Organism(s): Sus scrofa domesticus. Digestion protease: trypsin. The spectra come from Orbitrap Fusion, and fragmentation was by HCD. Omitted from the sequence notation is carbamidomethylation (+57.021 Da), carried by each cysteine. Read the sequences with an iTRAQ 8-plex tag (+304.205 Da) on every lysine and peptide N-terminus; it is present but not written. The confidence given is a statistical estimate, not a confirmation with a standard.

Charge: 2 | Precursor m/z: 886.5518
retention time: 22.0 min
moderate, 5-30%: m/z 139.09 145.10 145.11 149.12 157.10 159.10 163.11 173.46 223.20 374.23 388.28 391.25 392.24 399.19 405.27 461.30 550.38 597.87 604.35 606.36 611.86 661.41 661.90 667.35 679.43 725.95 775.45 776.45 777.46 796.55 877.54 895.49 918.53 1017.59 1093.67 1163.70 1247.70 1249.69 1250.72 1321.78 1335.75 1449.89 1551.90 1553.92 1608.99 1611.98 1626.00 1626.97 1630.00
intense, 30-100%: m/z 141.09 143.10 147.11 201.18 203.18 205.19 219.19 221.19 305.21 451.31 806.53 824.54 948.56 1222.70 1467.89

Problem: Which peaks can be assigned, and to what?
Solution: 451.31 (y(1) +K) | 550.38 (y(2) +V) | 679.43 (y(3) +E) | 948.56 (y(6) +PTA) | 392.24 (b(1) +S) | 824.54 (b(2) +K) | 1093.67 (b(5) +PTA) | 1222.70 (b(6) +E) | 611.86 (b(6) 2+) | 1321.78 (b(7) +V) | 806.53 (b(2)-H2O) | 796.55 (a(2)) | 877.54 (parent-H2O 2+) | 305.21 (tag ion)

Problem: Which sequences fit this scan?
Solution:
#1 SKPTAEVK: 0.95

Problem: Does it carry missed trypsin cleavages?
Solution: Missed sites: 0.

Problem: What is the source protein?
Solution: Titin (A0A480SN35), residues 27174 to 27181 (other genes whose proteins hold it: 18).

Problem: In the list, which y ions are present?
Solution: y1, y2, y3 and y6.

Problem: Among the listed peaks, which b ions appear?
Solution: b1, b2, b5, b6 and b7.